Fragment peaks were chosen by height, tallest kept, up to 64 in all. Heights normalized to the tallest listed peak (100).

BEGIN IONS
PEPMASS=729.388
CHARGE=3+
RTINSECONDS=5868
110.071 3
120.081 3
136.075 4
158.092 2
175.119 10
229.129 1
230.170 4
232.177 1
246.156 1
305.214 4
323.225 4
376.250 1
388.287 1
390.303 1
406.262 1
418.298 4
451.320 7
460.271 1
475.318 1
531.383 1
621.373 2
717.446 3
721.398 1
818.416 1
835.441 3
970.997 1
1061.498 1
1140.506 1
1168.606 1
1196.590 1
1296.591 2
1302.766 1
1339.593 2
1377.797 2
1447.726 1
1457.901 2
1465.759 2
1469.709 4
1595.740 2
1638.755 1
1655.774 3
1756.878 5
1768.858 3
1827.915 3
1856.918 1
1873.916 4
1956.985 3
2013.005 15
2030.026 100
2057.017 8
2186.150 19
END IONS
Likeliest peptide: [TMTpro]-LLGEIAQGNENYAGIAAR plus a sodium ion in place of a proton (+21.982 Da), site not determined (confidence 0.40); else another sequence or form (confidence 0.60)
Neutral mass: 2185.142 Da
Peak annotations: {"y1": 175.119, "y2": 246.156, "y7": 721.398, "y8": 835.441, "y14": 1469.709, "y16": 1655.774, "y17": 1768.858, "b1": 418.298, "b2": 531.383, "b4": 717.446, "b11": 1465.759, "b14": 1756.878, "y1-NH3": 158.092, "y2-NH3": 229.129, "y8-NH3": 818.416, "y11-NH3": 1140.506, "y13-NH3": 1339.593, "y16-NH3": 1638.755, "a1": 390.303, "parent": 2186.150, "immonium Y": 136.075, "whole tag": 305.214}

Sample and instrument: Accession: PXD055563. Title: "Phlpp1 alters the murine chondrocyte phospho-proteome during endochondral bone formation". Biological source: Mus musculus. Sample conditions: material: chondrocytes; extract: total protein (unenriched); fraction: 07. Enzyme: trypsin. Which instrument? Orbitrap Fusion Lumos.